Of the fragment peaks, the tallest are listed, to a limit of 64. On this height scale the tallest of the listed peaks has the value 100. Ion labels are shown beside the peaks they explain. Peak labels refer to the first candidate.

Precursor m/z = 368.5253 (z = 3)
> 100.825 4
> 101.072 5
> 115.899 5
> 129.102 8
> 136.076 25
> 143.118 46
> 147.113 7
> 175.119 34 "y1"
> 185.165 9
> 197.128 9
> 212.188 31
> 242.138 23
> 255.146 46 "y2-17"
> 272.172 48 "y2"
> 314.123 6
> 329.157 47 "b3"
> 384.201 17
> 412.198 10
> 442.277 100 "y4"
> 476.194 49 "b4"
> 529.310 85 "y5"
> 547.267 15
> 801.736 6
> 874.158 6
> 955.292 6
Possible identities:
1. GRDM(ox)VSGLPR, high, 99%
Mods: oxidation on M4 | Molecular formula: C44H78N16O15S | Monoisotopic mass: 1102.5553 Da | Mass error: -1.1 ppm | Explained intensity: 63% | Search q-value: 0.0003 | Precursor neutral mass: 1102.554 Da | Order not shown by the fragments: G1-D3, G7-L8

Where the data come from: Organism(s): Bacillus subtilis subsp. subtilis str. 168. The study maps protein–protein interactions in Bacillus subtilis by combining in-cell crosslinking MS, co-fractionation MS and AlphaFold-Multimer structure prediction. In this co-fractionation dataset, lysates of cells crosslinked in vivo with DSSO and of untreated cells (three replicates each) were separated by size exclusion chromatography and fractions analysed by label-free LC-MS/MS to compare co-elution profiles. Sample conditions: strain: 168. enzyme=trypsin. These spectra were measured on Q Exactive.